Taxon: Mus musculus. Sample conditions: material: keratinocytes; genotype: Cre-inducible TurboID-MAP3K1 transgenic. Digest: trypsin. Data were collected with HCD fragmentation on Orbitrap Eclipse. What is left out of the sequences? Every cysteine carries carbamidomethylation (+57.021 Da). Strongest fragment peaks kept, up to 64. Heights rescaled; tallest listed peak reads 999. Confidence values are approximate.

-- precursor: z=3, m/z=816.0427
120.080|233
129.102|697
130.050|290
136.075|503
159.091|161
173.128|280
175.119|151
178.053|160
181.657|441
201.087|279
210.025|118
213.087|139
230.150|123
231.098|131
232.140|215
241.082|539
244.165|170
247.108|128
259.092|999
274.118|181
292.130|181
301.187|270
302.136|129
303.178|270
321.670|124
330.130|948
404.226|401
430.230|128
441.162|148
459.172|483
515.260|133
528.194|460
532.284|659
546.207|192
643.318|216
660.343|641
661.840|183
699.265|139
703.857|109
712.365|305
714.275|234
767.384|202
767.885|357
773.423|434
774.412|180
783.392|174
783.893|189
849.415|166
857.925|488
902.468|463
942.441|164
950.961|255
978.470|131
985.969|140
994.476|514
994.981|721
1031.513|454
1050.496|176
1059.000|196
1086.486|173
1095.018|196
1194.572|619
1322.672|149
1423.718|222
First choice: [Formyl]-TEAESWYQTKYEELQQTAGR
ID confidence: 85%
Also possible: T[Formyl]EAESWYQTKYEELQQTAGR (5%)
Positional isomers that this scan does not fully resolve.
PTMs: formylation on the N-terminus
Chemical formula: C106H156N28O39
Theoretical neutral mass: 2445.1084 Da
Mass error: -0.9 ppm
Matched intensity: 78%
Bonds covered: 18 of 19
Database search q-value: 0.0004
Order not shown by the fragments: Y7-Q8
Peak identities for the first candidate: 259.092 (b2+), 330.130 (b3+), 994.981 (y16++ iso1), 532.284 (y5+), 660.343 (y6+), 1194.572 (y10+), 241.082 (b2-H2O+), 994.476 (y16++), 136.075 (Y immonium), 857.925 (y14++), 459.172 (b4+), 902.468 (y8+), 528.194 (b5-H2O+), 1031.513 (y9+), 773.423 (y7+), 404.226 (y4+), 767.885 (y13-NH3++), 712.365 (y12++), 130.050 (b1+), 201.087 (internal EA), 303.178 (y3+), 950.961 (y15++), 714.275 (b6-H2O+), 1423.718 (y12+), 643.318 (y6-NH3+), 232.140 (y2+), 767.384 (y13-H2O++), 1059.000 (y17++), 546.207 (b5+), 661.840 (y11++), 292.130 (internal YQ), 274.118 (internal SW), 1050.496 (y17-NH3++), 849.415 (y14-NH3++), 159.091 (W immonium), 175.119 (y1+), 1322.672 (y11+), 441.162 (b4-H2O+), 985.969 (y16-NH3++), 515.260 (y5-NH3+), 231.098 (a2+), 302.136 (a3+), 321.670 (y6-H2O++), 230.150 (internal TK)